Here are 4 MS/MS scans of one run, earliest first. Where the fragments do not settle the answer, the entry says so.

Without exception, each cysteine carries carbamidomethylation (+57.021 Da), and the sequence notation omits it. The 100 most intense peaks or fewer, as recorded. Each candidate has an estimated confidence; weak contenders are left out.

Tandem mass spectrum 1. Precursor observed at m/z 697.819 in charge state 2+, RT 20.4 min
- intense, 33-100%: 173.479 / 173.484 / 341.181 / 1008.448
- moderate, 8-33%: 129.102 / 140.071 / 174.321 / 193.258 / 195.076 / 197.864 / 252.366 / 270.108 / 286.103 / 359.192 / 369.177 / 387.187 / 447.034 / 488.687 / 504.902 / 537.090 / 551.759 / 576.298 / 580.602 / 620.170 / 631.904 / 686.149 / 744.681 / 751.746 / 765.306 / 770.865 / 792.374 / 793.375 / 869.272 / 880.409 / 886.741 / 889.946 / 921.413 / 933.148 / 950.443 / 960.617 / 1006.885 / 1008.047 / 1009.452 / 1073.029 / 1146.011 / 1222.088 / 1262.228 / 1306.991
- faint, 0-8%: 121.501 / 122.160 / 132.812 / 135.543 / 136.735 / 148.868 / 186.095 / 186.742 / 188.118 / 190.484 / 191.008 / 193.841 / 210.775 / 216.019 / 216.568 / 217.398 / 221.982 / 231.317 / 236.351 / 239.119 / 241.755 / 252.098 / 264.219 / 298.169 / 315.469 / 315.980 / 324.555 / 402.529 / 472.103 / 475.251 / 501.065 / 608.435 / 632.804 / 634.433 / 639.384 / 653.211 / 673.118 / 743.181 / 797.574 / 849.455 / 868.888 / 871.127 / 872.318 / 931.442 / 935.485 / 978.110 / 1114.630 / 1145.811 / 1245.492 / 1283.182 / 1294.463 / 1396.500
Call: ETGVSESETAQEK
Confidence: probable, 90%
Monoisotopic mass: 1393.6209 Da
Peak annotations: y_4 475.251, y_5 576.298, y_7 792.374, y_8 921.413, y_9 1008.448, b_4 387.187, y_1-H2O 129.102, b_3-H2O 270.108, b_4-H2O 369.177, a_4 359.192, y_7 iso1 793.375, y_9 iso1 1009.452

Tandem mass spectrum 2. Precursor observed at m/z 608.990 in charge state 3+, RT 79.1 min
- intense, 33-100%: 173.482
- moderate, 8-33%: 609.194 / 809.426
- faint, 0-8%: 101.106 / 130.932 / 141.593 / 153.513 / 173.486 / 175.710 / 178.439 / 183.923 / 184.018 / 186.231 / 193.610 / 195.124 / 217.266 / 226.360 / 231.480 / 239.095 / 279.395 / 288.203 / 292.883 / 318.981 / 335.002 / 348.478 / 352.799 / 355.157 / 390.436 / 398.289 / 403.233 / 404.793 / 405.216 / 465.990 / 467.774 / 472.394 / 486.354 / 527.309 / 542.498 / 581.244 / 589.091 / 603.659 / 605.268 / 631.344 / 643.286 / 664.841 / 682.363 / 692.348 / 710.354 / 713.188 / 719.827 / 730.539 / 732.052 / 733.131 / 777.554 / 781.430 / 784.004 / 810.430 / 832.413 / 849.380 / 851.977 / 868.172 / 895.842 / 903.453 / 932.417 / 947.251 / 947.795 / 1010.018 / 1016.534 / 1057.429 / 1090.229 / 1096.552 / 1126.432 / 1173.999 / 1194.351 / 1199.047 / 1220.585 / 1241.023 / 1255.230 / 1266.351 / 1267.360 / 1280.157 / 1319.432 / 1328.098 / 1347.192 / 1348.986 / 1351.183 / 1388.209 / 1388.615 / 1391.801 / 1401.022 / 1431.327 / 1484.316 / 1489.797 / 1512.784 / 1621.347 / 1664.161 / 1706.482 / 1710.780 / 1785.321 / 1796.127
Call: EGARPQAVIASNLDDLR
Confidence: probable, 90%
Monoisotopic mass: 1823.9490 Da
Peak annotations: y_2 288.203, y_3 403.233, y_5 631.344, y_7 832.413, y_8 903.453, y_9 1016.534, b_7 710.354, b_8 809.426, b_8²⁺ 405.216, b_7-H2O 692.348, a_7 682.363, a_8 781.430, b_8 iso1 810.430

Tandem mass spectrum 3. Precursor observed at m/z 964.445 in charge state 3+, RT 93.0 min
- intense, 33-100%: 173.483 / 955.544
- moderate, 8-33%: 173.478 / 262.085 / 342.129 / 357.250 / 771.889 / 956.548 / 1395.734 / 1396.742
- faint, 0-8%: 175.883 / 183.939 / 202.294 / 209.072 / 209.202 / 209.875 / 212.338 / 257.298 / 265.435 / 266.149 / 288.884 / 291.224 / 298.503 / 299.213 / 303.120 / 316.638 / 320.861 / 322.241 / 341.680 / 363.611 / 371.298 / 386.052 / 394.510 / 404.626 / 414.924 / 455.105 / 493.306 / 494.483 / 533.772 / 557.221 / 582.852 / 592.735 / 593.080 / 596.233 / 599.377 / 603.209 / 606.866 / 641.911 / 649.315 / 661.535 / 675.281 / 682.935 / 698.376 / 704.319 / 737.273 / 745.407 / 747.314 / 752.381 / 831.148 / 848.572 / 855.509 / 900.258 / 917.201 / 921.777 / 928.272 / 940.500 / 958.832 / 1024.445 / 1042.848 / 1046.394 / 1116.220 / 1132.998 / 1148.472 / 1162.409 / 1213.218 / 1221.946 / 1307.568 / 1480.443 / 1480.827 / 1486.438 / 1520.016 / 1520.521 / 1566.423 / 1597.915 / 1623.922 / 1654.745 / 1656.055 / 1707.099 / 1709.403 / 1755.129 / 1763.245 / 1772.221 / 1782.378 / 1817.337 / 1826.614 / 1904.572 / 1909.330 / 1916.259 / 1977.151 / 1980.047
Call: NM(ox)VFSSSCTVYGM(ox)PDEVPITESAPLK
Confidence: possible, 60%
Other possibilities: another sequence or form, possible, 40%
Peak annotations: y_3 357.250, y_7 745.407, y_9 955.544, y_13 1395.734, y_13²⁺ 698.376, y_14²⁺ 771.889, b_2 262.085, y_9 iso1 956.548, y_13 iso1 1396.742

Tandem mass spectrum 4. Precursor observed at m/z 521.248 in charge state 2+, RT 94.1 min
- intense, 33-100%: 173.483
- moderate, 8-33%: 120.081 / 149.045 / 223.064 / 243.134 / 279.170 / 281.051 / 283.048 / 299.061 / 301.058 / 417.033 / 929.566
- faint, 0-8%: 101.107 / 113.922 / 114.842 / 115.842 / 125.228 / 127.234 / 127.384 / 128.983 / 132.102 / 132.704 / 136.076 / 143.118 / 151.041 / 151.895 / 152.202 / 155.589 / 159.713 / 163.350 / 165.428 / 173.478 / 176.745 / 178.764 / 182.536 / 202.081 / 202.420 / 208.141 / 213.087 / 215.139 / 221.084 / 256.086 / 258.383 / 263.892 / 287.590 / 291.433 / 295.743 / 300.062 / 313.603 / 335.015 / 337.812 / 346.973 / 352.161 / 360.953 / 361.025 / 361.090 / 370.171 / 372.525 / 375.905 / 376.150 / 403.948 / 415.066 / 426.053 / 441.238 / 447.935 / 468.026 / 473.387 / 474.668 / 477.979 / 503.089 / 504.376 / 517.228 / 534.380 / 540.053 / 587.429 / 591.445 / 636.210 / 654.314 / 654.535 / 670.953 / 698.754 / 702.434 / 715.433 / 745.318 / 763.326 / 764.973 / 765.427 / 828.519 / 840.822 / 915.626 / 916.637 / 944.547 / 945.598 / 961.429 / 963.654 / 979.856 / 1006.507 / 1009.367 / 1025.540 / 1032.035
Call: AGGTTPDYFL
Confidence: probable, 90%
Monoisotopic mass: 1040.4815 Da
Peak annotations: y_1 132.102, y_2 279.170, y_5 654.314, b_8 763.326, b_5-H2O 370.171, b_8-H2O 745.318, immonium F 120.081, immonium Y 136.076

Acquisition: The sample was taken from Chlamydomonas reinhardtii. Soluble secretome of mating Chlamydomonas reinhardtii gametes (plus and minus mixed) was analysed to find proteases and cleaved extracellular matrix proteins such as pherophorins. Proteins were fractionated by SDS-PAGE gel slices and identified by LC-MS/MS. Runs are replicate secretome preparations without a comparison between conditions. Experimental condition: material: soluble secretome of mating gametes; extract: SDS-PAGE gel slice, tryptic digest. Proteolytic enzyme: trypsin. The peptide ions were fragmented by HCD; the mass spectrometer was Orbitrap Fusion.